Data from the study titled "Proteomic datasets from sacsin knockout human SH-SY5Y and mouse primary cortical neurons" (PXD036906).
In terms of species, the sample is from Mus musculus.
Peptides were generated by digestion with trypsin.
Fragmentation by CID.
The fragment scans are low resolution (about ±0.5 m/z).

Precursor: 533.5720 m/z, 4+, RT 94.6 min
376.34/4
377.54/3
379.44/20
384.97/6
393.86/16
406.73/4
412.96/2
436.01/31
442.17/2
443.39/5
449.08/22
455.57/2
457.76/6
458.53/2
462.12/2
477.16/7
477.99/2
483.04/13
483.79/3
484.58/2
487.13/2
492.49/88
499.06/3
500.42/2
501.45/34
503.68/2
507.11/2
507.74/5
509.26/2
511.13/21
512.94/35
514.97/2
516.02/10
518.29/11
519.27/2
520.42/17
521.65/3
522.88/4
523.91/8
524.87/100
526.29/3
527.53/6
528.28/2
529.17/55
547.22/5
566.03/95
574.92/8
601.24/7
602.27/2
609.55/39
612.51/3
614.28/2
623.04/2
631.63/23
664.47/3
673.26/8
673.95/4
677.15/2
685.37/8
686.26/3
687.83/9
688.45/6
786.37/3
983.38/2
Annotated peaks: 376.34 y1; 379.44 y4^2; 436.01 y5^2; 566.03 y7^2; 609.55 y8^2; 673.26 y9^2; 483.04 y10^3; 442.17 b2; 685.37 b5; 786.37 b6; 393.86 b6^2; 501.45 b8^2; 574.92 b9^2; 631.63 b10^2; 687.83 b11^2; 492.49 b8-H2O^2 or y6^2; 686.26 b5 M+1
Likeliest peptide: (tmt)-LVN(deam)GATQSFIIRPQK(tmt)
ID confidence: strong
Modifications: a TMT 6/10/11-plex tag on the N-terminus, deamidation on N3 and a TMT 6/10/11-plex tag on K15 | Formula: C91[13C]8H165N23[15N]2O26 | Calculated monoisotopic mass: 2130.2567 Da | Precursor error: +1.0 ppm | Matched intensity: 50% | Backbone bonds with an ion: 9 of 14 | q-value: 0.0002 | Precursor neutral mass: 2130.259 Da | Order not fixed by the main ion series: L1-V2, N3-A5, R12-Q14